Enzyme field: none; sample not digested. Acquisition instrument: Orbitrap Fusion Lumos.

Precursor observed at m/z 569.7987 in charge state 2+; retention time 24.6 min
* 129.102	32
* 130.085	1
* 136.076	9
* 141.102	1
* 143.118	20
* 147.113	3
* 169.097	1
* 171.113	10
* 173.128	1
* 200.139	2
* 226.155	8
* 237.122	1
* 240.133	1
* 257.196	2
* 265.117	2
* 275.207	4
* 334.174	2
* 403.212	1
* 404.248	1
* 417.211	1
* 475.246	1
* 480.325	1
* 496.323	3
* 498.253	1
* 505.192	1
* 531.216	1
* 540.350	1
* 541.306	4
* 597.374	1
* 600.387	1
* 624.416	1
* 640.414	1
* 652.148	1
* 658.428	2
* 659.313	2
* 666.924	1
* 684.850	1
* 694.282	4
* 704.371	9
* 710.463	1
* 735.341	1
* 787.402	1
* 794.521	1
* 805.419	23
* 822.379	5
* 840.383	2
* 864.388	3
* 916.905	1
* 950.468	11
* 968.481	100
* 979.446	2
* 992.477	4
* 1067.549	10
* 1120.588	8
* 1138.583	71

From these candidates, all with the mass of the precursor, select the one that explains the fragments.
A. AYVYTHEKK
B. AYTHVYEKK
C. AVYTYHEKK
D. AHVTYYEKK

Option: C; peptide: AVYTYHEKK. Looking at matched b and y ions, we get 11 for A, 7 for B, 14 for C and 7 for D.

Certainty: 99%
Explained peaks:
y1-H2O 129.102
y1-NH3 130.085
imm. Y 136.076
a2 143.118
y1 147.113
b2 171.113
internal YT-CO 237.122
y2-H2O 257.196
internal YT 265.117
y2 275.207
b3 334.174
y6²⁺ 403.212
y3 404.248
b4-H2O 417.211
internal TYHE 531.216
y4 541.306
y5 704.371
b6 735.341
y6-H2O 787.402
y6 805.419
b7 864.388
y7-H2O 950.468
y7 968.481
b8 992.477
y8 1067.549
prec 1138.583